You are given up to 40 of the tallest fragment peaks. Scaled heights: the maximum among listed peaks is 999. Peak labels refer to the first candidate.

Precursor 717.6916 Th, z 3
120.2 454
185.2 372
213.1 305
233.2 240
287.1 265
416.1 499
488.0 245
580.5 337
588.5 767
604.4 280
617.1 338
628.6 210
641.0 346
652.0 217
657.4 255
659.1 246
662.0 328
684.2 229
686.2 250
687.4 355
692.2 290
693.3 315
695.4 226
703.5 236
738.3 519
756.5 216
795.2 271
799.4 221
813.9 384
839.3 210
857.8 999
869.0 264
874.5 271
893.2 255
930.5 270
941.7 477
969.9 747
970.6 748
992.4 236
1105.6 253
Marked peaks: {"992.4": "y8", "756.5": "y12(2+)", "813.9": "y13(2+)", "857.8": "y14(2+)", "893.2": "y15(2+)", "941.7": "y16(2+)", "969.9": "y17(2+)", "213.1": "b2", "580.5": "b11(2+)", "662.0": "b12(2+)", "693.3": "b8-18", "185.2": "a2", "120.2": "immonium F"}
First choice: VLGPASDAFWDYLAQEGRR 0.90
Modifications: none
Chemical formula: C97H143N27O29
Intensity explained: 39%
Bonds covered: 8 of 18
Residues whose order the peaks leave open: V1-L2, A8-D11, L13-R19

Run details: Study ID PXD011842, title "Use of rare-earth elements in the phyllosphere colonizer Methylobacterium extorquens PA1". Species: Methylorubrum extorquens PA1. The sample: strain: PA1; material: bacterial cells. Peptides were produced with trypsin as the protease. The instrument in this experiment was Orbitrap Fusion; ions were fragmented by HCD. Fragment masses are of low resolution, good to about 0.5 m/z.